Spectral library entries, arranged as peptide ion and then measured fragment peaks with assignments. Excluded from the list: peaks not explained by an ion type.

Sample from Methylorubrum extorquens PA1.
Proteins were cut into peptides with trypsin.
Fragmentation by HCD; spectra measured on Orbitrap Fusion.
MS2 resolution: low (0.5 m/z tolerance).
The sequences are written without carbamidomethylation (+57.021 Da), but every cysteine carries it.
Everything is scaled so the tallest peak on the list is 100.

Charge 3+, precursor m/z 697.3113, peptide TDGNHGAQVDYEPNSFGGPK
pic 136.13 intensité 33 immonium Y,
pic 358.24 intensité 9 y4,
pic 402.30 intensité 57 y8++,
pic 487.33 intensité 15 y5-H2O,
pic 505.29 intensité 12 y5,
pic 580.14 intensité 11 b11++,
pic 688.47 intensité 28 y7-H2O,
pic 706.45 intensité 18 y7,
pic 803.51 intensité 100 y8,
pic 804.52 intensité 21 y8 isotope,
pic 880.36 intensité 11 b9,
pic 1095.61 intensité 11 y10
P(correct): 99%